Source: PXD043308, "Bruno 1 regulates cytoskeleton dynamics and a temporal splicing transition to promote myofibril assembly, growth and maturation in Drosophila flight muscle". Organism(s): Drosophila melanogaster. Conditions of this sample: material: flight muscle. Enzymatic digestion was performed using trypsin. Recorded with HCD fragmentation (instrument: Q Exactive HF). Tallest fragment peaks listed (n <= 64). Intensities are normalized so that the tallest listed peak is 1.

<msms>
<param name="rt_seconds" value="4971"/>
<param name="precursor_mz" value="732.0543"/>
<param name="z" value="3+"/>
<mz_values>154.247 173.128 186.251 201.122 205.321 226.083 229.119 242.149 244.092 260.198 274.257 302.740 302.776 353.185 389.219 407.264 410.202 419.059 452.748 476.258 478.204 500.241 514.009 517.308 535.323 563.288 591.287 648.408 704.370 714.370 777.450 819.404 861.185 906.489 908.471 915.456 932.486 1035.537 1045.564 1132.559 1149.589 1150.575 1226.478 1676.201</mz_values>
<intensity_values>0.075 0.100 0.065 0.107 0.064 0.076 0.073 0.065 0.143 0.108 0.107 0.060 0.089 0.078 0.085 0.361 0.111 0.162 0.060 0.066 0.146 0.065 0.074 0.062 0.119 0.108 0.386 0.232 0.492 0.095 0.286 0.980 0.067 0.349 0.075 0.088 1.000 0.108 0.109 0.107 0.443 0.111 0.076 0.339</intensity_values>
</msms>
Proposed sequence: DPQHIIDIINEEELQFLK, firm, 98%
Modified residues: none
Chemical formula: C99H156N24O32
Mass error: +4.2 ppm
Intensity explained: 76%
Fragment ions: y2+ (260.198), y3+ (407.264), y4+ (535.323), y5+ (648.408), y6+ (777.450), y7+ (906.489), y8+ (1035.537), y9+ (1149.589), b4+ (478.204), b5+ (591.287), b6+ (704.370), b7+ (819.404), b7++ (410.202), b8+ (932.486), b9+ (1045.564), y9-NH3+ (1132.559), b8-NH3+ (915.456), internal ID-CO (201.122), internal NE-H2O (226.083), internal ID (229.119), internal LQ (242.149), internal NE (244.092), internal LQF (389.219), internal PQHI (476.258)